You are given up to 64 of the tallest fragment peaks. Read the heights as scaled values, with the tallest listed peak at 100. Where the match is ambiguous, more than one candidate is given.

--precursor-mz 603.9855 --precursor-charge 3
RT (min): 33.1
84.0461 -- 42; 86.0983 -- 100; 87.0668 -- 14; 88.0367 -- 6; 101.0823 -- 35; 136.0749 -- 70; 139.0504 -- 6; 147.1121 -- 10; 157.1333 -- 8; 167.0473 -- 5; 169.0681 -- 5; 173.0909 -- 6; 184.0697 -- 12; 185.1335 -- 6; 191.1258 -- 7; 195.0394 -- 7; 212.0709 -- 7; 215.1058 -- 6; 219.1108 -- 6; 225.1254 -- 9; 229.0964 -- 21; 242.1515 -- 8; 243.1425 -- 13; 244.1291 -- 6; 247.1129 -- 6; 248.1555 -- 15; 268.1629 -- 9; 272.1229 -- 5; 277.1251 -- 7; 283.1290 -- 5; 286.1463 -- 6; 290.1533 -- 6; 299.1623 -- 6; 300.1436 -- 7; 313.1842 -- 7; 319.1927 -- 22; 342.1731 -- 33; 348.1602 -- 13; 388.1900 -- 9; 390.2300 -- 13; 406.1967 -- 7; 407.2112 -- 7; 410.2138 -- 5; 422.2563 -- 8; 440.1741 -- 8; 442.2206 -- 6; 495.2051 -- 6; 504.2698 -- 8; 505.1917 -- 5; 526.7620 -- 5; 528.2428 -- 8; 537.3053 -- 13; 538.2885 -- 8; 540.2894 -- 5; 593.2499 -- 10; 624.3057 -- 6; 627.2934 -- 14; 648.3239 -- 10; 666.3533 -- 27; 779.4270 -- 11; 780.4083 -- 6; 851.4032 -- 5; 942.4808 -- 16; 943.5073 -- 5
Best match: NNLVDALQYLEFAATK
How sure: high
Modified residues: none | Calculated monoisotopic mass: 1808.9309 Da | Precursor mass error: +2.1 ppm | Intensity explained: 61% | Backbone bonds with an ion: 11 of 15 | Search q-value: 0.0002
Fragment matches:
84.0461 E-H2O immonium
86.0983 L/I immonium
88.0367 D immonium
136.0749 Y immonium
147.1121 y1
173.0909 int AT
212.0709 b2-NH3
219.1108 int FA
229.0964 b2
242.1515 int LQ
244.1291 int AAT
248.1555 y2
313.1842 int ALQ
319.1927 y3
342.1731 b3
390.2300 y4
406.1967 int YLE
442.2206 int NLVD
526.7620 y9-H2O 2+
537.3053 y5
627.2934 b6
648.3239 y6-H2O
666.3533 y6
779.4270 y7
851.4032 b8-NH3
942.4808 y8

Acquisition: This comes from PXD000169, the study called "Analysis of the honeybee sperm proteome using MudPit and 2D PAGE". The sample was prepared from Apis mellifera. The sample: material: sperm; time: adult male, 2-3 weeks after emergence; method: MudPIT, strong cation exchange then C18, Agilent QTOF. Digestion protease: trypsin.